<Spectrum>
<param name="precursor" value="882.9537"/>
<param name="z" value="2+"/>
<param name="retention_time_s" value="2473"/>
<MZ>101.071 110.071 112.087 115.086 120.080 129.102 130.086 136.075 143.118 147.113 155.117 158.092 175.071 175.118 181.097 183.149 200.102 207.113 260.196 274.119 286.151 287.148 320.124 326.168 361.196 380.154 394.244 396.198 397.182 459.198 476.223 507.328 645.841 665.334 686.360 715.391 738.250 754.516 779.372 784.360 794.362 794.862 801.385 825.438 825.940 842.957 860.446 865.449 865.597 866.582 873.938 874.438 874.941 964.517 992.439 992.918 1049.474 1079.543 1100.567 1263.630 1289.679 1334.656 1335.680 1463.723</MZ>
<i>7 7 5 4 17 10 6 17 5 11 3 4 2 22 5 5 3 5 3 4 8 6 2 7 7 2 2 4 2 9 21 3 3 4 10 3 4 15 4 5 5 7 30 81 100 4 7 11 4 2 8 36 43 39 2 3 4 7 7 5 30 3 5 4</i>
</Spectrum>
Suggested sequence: N(+0.98)GFRPLDVSLYAQQR
Probability correct: 0.99
Other contenders: n/a
Mods: deamidation on N1; Calculated mass: 1763.8955 Da; Precursor mass error: -1.5 ppm; Matched intensity: 77%; Cleavages seen: 10 of 14; Source protein: La-related protein 4B (LARP4B, Q92615); Species: Homo sapiens; Precursor neutral mass: 1763.893 Da; Residues the ladder does not order: G2-F3, P5-L6, S9-L10
Fragment matches: 825.940 -> y14++ 13C | 825.438 -> y14++ | 874.941 -> p-NH3++ 13C | 964.517 -> y8 | 874.438 -> p-NH3++ | 801.385 -> b7 | 1289.679 -> y11 | 175.118 -> y1 | 476.223 -> b4 | 120.080 -> imm F | 136.075 -> imm Y | 865.449 -> y7 | 686.360 -> b6 | 459.198 -> b4-NH3 | 286.151 -> y2-NH3 | 873.938 -> p-H2O++ | 361.196 -> int(GFR) | 326.168 -> int(PLD) | 101.071 -> imm Q | 1100.567 -> b10 | 1079.543 -> y9 | 784.360 -> b7-NH3 | 1263.630 -> b11 | 112.087 -> imm R-NH3 | 665.334 -> y5 | 158.092 -> y1-NH3 | 1334.656 -> b12 | 200.102 -> int(AQ) | 320.124 -> b3

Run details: Species: Homo sapiens. The sample: run type: fraction series; strain: HCCLM3; material: cells; health: hepatocellular carcinoma; method: Q Exactive, data-dependent LC-MS/MS. Fragmentation was done with HCD.